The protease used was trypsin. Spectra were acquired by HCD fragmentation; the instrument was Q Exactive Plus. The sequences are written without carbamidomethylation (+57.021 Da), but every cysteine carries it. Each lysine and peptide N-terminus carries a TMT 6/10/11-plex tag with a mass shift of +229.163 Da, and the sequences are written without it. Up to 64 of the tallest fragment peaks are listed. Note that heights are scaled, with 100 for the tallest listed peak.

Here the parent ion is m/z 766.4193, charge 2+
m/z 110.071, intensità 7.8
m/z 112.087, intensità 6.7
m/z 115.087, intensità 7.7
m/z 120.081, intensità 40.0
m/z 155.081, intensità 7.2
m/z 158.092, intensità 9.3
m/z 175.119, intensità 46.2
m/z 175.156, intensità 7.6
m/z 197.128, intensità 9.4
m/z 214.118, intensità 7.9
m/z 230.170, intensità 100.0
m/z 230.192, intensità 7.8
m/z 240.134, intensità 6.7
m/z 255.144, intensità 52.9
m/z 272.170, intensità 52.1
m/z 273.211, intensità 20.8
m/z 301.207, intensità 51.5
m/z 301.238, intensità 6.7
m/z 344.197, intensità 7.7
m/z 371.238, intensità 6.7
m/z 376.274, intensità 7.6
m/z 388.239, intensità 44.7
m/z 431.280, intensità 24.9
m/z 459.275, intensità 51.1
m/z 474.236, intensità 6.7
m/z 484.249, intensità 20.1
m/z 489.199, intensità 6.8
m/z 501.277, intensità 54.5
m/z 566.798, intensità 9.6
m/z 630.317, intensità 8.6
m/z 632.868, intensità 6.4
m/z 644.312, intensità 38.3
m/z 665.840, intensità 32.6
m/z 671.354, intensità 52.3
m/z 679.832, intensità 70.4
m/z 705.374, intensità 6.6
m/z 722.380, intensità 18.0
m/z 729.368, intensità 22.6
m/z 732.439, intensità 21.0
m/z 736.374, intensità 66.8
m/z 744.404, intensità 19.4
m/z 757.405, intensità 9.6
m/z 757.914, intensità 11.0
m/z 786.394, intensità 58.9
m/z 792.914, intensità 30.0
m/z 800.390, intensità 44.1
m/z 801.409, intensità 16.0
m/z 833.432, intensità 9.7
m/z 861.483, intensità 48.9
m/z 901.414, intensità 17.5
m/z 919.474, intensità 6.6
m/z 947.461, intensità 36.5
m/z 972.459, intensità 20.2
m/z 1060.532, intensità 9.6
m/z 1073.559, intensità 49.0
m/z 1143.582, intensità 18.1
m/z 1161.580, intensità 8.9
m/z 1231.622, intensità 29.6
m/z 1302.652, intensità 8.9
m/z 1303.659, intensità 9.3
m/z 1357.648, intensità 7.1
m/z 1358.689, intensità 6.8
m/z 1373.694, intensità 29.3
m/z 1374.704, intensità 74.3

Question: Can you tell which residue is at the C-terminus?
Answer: It is arginine (R).

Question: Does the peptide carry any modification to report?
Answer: Negative.

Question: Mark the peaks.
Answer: [(175.119, "y1 +R"), (272.170, "y2 +P"), (371.238, "y3 +V"), (732.439, "y6 +FIT"), (861.483, "y7 +E"), (1073.559, "y9 +PD"), (1231.622, "y11 +SA"), (301.207, "b1 +A"), (388.239, "b2 +S"), (459.275, "b3 +A"), (671.354, "b5 +PD"), (800.390, "b6 +E"), (947.461, "b7 +F"), (1060.532, "b8 +I"), (1161.580, "b9 +T"), (158.092, "y1-17"), (255.144, "y2-17"), (1143.582, "b9-18"), (273.211, "a1"), (431.280, "a3"), (919.474, "a7"), (757.405, "p-18^2"), (757.914, "p-17^2"), (197.128, "internal VP"), (489.199, "internal PDEF"), (112.087, "imm R-17"), (120.081, "imm F"), (230.170, "intact tag")]

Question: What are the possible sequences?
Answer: ASAPDEFITVPR
Match probability: 99%

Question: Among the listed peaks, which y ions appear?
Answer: y1, y2, y3, y6, y7, y9 and y11.